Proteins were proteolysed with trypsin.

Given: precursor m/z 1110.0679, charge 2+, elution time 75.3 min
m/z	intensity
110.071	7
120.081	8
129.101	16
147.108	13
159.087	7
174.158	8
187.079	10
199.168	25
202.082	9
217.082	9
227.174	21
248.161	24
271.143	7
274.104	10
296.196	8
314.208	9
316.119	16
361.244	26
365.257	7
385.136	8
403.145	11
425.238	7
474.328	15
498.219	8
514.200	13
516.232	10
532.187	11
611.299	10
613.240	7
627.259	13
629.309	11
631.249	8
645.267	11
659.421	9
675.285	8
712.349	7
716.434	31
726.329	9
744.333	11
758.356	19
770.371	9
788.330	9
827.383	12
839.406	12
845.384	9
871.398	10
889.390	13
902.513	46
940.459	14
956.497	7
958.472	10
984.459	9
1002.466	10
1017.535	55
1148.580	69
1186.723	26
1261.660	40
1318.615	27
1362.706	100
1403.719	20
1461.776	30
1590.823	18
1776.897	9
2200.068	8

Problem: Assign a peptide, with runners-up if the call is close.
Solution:
#1 LLSEGEEVTLMDWGNAIITK (99%)

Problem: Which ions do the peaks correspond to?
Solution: y1-H2O = 129.101; int(SE) = 217.082; b2 = 227.174; y2 = 248.161; int(SEG) = 274.104; b3-H2O = 296.196; b3 = 314.208; y3 = 361.244; int(SEGE) = 403.145; b4-H2O = 425.238; y4 = 474.328; b6-H2O = 611.299; b6 = 629.309; y7 = 716.434; b7 = 758.356; b8-H2O = 839.406; y8 = 902.513; b9-H2O = 940.459; b9 = 958.472; y9 = 1017.535; y10 = 1148.580; y11 = 1261.660; y12 = 1362.706; y13 = 1461.776; y14 = 1590.823; y16 = 1776.897

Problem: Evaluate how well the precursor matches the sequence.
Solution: By calculation the m/z is 1110.0668, which means an error of +1.0 ppm.

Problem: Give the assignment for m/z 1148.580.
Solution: The ion observed at m/z 1148.580 is y10. It represents the last 10 residues (MDWGNAIITK), charge 1+.

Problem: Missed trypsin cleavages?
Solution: There are none.